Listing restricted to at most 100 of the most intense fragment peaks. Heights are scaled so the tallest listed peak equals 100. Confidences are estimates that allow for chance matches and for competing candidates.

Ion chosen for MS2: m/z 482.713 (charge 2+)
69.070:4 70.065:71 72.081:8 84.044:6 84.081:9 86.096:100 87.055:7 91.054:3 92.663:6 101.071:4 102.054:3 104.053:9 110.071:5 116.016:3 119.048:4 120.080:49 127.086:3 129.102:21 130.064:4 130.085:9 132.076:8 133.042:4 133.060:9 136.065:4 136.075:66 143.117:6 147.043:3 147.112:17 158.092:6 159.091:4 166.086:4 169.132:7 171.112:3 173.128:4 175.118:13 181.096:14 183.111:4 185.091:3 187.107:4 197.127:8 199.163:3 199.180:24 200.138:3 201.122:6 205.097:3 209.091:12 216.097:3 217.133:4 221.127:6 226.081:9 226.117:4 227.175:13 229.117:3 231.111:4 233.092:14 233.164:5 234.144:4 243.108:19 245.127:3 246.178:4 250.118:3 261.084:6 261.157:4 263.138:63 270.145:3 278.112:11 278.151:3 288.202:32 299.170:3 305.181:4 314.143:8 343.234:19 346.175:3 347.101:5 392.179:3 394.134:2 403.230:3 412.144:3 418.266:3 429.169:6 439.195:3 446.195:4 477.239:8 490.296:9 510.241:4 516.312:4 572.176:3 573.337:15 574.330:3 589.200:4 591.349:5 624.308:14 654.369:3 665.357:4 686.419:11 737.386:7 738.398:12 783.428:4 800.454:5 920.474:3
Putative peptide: NQADC[+57.0215]IPF
Confidence: confident, 99%
Formula: C41H61N11O14S | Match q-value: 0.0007 | From protein: Myeloperoxidase (MPO, P05164) | Position in protein: 305-312 | Taxon: Homo sapiens | Measured neutral mass: 963.411 Da | Peptide ends: one end was not made by the enzyme | Order not shown by the fragments: N1-Q2
Fragment annotation: immonium P (70.065); immonium Q-NH3 (84.044); immonium L/I (86.096); a1 (87.055); immonium Q (101.071); immonium F (120.080); immonium C(cam) (133.042); y1 (166.086); b2-NH3 (226.081); b2 (243.108); y2-H2O (245.127); y2 (263.138); b3 (314.143); internal-ADC[+57.0215] (347.101); b4-NH3 (412.144); b4 (429.169); b5-NH3 (572.176); b5 (589.200)

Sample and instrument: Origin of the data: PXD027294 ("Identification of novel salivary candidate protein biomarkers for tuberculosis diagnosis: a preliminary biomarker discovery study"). Species: Homo sapiens. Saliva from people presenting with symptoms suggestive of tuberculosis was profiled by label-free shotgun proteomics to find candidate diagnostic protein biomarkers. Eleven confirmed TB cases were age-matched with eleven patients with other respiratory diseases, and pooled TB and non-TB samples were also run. Digest: trypsin. Mass spectrometer: Q Exactive. Fragmentation method: HCD.